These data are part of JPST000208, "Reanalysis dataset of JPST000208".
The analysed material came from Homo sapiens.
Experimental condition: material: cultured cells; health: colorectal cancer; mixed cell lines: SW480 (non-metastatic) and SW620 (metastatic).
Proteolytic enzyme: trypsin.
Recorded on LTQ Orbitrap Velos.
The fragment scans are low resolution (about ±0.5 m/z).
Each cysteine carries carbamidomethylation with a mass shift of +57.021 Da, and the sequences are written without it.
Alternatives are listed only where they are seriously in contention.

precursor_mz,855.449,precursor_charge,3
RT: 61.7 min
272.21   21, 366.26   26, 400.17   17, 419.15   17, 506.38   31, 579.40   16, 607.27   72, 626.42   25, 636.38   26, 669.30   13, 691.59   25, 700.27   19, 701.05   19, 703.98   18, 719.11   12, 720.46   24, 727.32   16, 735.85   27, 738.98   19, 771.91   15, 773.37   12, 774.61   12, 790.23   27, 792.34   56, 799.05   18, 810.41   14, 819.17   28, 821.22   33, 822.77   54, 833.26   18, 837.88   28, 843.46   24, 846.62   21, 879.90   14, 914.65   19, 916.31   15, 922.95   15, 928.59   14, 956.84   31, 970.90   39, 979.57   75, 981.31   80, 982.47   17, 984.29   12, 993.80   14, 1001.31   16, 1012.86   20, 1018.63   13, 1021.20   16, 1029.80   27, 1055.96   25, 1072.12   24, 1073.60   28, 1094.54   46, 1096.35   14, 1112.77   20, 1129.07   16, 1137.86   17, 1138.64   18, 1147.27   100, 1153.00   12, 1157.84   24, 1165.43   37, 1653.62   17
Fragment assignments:
ion	m/z
y2 +PR	272.21
y3 +F	419.15
y4 +S	506.38
y5 +T	607.27
y6 +I	720.46
y7 +T	821.22
y8 +C	981.31
y9 +L	1094.54
y10 +A	1165.43
y14++	833.26
b10++	579.40
b11++ +N	636.38
b12++ +Q	700.27
b13++ +A	735.85
b14++ +L	792.34
b16++ +CT	922.95
b17++ +I	979.57
b18++ +T	1029.80
b19++ +S	1073.60
b20++ +F	1147.27
b17-H2O++ or b17-NH3++	970.90
y8 isotope	982.47
Candidate: RKEATSILEENQALCTITSFPR (0.99)
Monoisotopic mass: 2563.3064 Da
Explained intensity: 50%
Organism: Homo sapiens
Observed mass: 2563.325 Da